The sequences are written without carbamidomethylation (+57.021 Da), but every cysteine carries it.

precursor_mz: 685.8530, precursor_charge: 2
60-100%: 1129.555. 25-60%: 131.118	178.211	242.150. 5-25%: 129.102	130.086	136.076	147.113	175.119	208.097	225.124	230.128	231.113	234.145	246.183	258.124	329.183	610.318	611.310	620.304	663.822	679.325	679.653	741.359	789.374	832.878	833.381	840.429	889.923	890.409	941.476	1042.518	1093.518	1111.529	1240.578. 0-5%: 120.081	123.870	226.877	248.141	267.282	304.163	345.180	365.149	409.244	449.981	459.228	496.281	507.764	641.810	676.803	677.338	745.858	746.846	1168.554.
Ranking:
1. LQSTTVMNSYVK (secure)
Modifications: none
Elemental formula: C59H99N15O20S
Explained intensity: 54%
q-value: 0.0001
Precursor neutral mass: 1369.691 Da
Order taken from the database: L1-Q2
Ions assigned:
129.102 y_1-H2O
130.086 y_1-NH3
136.076 imm. Y
147.113 y_1
225.124 b_2-NH3
242.150 b_2
246.183 y_2
329.183 b_3
409.244 y_3
496.281 y_4
610.318 y_5
620.304 y_11-H2O^2
677.338 prec-NH3^2
741.359 y_6
840.429 y_7
941.476 y_8
1042.518 y_9
1129.555 y_10
1240.578 y_11-NH3

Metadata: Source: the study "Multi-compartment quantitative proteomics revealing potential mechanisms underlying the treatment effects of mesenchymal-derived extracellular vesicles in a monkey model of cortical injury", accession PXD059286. Sample source (organism): Macaca mulatta. Sample details: material: depleted plasma; health: cortical injury of primary motor cortex; time: 14 days after injury (before second infusion). Proteolysis: trypsin. MS2 spectra: HCD, acquired on Orbitrap Fusion Lumos.